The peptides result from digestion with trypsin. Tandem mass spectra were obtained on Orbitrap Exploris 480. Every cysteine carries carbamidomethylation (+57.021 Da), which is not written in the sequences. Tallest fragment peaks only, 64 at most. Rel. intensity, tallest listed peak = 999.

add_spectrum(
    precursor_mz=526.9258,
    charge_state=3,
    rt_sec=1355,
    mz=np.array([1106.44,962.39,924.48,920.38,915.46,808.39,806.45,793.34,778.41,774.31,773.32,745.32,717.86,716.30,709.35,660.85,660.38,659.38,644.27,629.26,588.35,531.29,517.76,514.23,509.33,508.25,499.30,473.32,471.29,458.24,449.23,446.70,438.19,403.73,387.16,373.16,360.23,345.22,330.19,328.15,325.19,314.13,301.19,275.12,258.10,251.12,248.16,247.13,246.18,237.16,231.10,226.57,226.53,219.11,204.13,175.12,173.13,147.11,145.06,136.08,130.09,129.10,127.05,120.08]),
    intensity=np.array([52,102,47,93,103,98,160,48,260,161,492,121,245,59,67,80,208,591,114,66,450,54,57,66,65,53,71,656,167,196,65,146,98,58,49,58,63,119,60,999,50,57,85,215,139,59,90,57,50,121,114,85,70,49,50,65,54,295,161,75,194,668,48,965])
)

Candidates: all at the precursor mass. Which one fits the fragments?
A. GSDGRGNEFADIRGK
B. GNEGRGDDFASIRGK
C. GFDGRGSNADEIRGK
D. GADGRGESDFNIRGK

Select A (GSDGRGNEFADIRGK).

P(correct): 0.99
Peak assignments: immonium F at 120.08; y1-18 at 129.10; y4 at 473.32; y6 at 659.38; b8 at 773.32; y5 at 588.35; y1 at 147.11; y13^2 at 717.86; y1-17 at 130.09; b2 at 145.06; y7 at 806.45; y4^2 at 237.16; a8 at 745.32; b7 at 644.27; b9 at 920.38; y13-17^2 at 709.35; y3 at 360.23; y6^2 at 330.19; y7^2 at 403.73; b11 at 1106.44; y2 at 204.13; int FA at 219.11; b8^2 at 387.16; b2-18 at 127.05